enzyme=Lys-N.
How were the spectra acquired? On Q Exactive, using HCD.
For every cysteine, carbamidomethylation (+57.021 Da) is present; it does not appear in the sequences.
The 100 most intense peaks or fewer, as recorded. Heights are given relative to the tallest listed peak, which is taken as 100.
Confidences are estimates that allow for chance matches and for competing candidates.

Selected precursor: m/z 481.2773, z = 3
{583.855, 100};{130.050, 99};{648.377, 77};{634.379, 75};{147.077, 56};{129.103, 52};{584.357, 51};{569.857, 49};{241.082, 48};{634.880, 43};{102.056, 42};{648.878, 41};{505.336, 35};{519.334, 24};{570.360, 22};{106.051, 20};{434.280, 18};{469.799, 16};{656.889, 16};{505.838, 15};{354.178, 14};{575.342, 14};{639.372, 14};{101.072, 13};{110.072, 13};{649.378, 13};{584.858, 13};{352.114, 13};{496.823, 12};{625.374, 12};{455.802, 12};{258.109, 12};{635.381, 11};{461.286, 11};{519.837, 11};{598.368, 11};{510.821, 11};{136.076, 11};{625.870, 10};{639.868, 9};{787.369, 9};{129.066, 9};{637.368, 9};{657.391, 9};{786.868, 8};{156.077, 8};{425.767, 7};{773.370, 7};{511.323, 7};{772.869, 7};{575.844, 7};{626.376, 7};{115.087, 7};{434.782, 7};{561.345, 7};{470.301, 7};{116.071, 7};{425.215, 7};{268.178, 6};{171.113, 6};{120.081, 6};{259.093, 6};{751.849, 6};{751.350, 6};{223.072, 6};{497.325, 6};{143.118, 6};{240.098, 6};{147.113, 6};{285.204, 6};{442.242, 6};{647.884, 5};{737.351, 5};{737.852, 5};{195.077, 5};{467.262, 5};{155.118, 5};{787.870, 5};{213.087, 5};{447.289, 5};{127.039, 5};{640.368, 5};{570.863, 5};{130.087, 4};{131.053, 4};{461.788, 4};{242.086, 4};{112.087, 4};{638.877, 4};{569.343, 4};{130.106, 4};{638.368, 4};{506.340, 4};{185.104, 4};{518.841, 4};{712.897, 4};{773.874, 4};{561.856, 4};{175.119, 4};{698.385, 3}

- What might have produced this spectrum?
  KRLAELRAVEEQ (very strong, 99%)

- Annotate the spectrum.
  101.072	imm. Q
102.056	imm. E
112.087	imm. R-NH3
129.066	y1-H2O
130.050	y1-NH3
131.053	y1-NH3 isotope
143.118	AV-CO internal
147.077	y1
171.113	AV internal
258.109	y2-H2O
259.093	y2-NH3
268.178	b2-NH3
285.204	b2
425.767	b7-NH3++
434.280	b7++
434.782	b7++ isotope
461.286	b8-NH3++
461.788	b8-NH3++ isotope
469.799	b8++
470.301	b8++ isotope
510.821	b9-NH3++
511.323	b9-NH3++ isotope
519.334	b9++
519.837	b9++ isotope
575.342	b10-NH3++
575.844	b10-NH3++ isotope
583.855	b10++
584.357	b10++ isotope
584.858	b10++ 2nd isotope
598.368	b5
639.372	b11-H2O++
648.377	b11++
648.878	b11++ isotope
649.378	b11++ 2nd isotope

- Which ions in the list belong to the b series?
  b2, b5, b7, b8, b9, b10 and b11.